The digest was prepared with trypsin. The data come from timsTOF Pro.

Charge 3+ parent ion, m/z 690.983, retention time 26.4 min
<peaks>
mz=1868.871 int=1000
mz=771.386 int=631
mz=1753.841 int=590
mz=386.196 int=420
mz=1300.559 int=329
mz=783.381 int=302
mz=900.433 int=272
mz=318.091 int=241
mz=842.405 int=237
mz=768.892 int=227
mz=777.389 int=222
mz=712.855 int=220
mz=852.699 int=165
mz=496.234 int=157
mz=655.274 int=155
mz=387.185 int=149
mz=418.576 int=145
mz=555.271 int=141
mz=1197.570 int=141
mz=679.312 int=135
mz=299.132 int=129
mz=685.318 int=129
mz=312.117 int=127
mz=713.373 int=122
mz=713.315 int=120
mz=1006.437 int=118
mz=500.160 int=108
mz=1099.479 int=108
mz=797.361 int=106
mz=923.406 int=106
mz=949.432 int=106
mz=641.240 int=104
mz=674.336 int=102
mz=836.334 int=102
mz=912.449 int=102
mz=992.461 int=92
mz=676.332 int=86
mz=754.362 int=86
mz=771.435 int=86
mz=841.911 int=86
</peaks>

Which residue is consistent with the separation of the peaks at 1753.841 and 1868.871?
A residue mass of 115.027, that of aspartate (D), matches the observed gap of 115.030.

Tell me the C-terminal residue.
Lysine [K].

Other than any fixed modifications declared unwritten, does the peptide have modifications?
No.

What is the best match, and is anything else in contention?
SDDAEEVKPAEEPPTAEEK, 99%

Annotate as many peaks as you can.
318.09: b3
386.20: y7²⁺
387.19: y3-H2O
500.16: b5-H2O
674.34: y6
685.32: parent-NH3³⁺
712.86: y13²⁺
754.36: y7-NH3
771.39: y7
777.39: y14²⁺
841.91: y15²⁺
900.43: y8
992.46: y18²⁺
1197.57: y11
1300.56: b12
1753.84: y16
1868.87: y17